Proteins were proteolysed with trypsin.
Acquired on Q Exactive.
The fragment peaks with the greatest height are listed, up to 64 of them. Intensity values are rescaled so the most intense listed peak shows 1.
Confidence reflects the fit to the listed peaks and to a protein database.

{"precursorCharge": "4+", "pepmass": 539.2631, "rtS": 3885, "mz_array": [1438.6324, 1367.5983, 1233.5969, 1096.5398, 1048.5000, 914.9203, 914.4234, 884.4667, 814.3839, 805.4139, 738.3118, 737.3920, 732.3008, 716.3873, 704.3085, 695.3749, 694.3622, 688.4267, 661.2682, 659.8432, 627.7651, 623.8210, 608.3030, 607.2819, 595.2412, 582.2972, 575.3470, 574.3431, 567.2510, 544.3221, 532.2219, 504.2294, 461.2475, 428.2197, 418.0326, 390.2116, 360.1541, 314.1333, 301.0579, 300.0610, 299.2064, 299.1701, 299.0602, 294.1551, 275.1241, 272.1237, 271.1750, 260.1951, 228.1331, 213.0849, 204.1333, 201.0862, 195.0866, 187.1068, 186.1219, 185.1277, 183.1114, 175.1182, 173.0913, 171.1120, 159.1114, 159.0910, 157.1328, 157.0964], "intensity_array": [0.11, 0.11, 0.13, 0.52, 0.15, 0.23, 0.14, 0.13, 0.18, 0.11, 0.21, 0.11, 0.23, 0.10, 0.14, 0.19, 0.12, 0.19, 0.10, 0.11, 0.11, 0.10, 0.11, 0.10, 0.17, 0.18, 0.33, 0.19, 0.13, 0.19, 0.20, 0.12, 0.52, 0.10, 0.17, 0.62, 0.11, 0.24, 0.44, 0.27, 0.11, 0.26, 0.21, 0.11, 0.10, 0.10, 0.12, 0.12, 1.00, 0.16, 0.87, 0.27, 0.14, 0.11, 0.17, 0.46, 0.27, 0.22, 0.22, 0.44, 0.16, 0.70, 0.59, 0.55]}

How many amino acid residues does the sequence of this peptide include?
20 residues long.

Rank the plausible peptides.
VGAVAEAEGHHPDFYLAWGK
ID confidence: very high, 99%

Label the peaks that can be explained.
- b2+, 157.0964
- imm(W), 159.0910
- y2-H2O+, 186.1219
- y2-NH3+, 187.1068
- y2+, 204.1333
- b3+, 228.1331
- internal AEA, 272.1237
- internal GAVA, 299.1701
- internal PDF, 360.1541
- y3+, 390.2116
- y4+, 461.2475
- y10-H2O++, 608.3030
- y6+, 737.3920
- y14++, 814.3839
- y7+, 884.4667
- y16++, 914.4234
- y16++ isotope, 914.9203
- y9+, 1096.5398
- y10+, 1233.5969

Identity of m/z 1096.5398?
Peak m/z 1096.5398 -> y9+: the last 9 residues (PDFYLAWGK), charge 1+.

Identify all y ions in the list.
y2, y3, y4, y6, y7, y9, y10, y14 and y16.